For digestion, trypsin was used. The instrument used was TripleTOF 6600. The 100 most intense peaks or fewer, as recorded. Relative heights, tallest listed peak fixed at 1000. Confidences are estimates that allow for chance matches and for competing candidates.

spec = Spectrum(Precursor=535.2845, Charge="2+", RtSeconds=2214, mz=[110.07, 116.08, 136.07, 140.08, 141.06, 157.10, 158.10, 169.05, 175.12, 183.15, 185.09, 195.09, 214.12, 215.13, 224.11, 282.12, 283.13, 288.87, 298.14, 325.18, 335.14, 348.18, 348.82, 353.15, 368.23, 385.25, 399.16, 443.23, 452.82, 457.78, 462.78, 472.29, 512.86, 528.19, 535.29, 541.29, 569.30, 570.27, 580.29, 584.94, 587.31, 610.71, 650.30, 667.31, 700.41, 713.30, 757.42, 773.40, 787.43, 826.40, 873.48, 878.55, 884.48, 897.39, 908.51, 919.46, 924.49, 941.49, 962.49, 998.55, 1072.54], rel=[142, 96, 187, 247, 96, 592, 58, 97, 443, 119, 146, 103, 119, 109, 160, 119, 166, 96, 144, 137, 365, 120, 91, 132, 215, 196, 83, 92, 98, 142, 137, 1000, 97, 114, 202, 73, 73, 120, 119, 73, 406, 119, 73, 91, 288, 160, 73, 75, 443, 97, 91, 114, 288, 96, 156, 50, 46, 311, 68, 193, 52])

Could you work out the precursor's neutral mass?
1068.554 Da [(m/z − 1.00728) × 2].

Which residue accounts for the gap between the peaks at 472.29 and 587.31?
The difference is 115.02, which corresponds to aspartate (D), residue mass 115.03.

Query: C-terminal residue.
Arginine, symbol R.

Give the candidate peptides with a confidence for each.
{"QGPSLDSPIR": 0.99}

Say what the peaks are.
175.12 (y1) | 472.29 (y4) | 587.31 (y5) | 700.41 (y6) | 787.43 (y7) | 884.48 (y8) | 941.49 (y9) | 368.23 (y3-NH3) | 569.30 (y5-H2O) | 924.49 (y9-NH3) | 353.15 (b4-NH3) | 667.31 (b7-H2O) | 535.29 (parent 2+)

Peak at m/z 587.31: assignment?
The signal at m/z 587.31 is annotated y5: the last 5 residues (DSPIR), charge 1+.